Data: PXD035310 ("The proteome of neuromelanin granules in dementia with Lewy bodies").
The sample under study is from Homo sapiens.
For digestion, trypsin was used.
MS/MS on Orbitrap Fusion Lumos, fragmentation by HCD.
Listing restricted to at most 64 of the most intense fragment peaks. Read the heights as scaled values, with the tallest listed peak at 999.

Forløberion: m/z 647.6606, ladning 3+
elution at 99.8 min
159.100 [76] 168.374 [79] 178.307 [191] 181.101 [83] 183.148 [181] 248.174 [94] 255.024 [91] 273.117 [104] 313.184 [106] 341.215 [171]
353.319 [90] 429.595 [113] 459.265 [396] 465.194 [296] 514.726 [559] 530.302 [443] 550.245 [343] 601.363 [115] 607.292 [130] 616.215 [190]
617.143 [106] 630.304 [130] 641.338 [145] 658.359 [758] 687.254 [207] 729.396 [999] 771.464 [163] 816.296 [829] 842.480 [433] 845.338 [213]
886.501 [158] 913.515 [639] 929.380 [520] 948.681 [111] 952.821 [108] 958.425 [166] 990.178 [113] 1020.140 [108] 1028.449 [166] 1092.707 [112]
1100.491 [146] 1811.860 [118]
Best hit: (cam)-NEEDAAELVALAQAVNAR
Probability correct: 0.20
Other possibilities: NE(cam)EDAAELVALAQAVNAR (confidence 0.15); NEE(cam)DAAELVALAQAVNAR (confidence 0.10); NEED(cam)AAELVALAQAVNAR (confidence 0.10)
Same sequence; the site is what is uncertain.
Measured neutral mass: 1939.960 Da
Marked peaks, assuming the first:
459.265	y4
530.302	y5
658.359	y6
729.396	y7
842.480	y8
913.515	y9
616.215	b5
687.254	b6
816.296	b7
929.380	b8
1028.449	b9
641.338	y6-NH3
273.117	a2
313.184	LAQ internal